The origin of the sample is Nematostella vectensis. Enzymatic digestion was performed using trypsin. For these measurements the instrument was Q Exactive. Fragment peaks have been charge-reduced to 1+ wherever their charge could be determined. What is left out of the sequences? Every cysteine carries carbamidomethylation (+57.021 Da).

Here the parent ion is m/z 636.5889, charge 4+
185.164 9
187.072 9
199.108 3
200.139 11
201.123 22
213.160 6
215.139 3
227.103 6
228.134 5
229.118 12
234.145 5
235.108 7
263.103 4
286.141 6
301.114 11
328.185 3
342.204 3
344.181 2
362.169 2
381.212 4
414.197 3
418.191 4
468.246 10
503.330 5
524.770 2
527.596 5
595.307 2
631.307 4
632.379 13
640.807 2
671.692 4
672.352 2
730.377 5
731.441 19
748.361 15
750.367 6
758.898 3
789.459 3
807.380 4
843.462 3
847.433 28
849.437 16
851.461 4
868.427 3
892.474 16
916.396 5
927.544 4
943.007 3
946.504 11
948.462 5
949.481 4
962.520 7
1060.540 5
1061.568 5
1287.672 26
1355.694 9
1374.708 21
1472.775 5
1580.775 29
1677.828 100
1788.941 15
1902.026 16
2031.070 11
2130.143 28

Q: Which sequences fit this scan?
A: DANIVELSGKLEDSNNLVESLRK
Match confidence: firm, 99%
Other candidates: none

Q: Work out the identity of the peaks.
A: 2130.143 y19; 731.441 y6; 1902.026 y17; 1788.941 y16; 632.379 y5; 301.114 b3; 200.139 y3-NH3++; 2031.070 y18; 187.072 b2; 503.330 y4; 851.461 y15++; 414.197 b4; 342.204 int. IVE; 758.898 y13++; 943.007 y17-NH3++

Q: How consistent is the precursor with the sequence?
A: Taking 636.5882 as the calculated m/z, the error equals +1.0 ppm.

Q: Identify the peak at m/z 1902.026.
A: m/z 1902.026 is due to y17, that is, the last 17 residues (LSGKLEDSNNLVESLRK), charge 1+.

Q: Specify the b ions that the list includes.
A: b2, b3 and b4.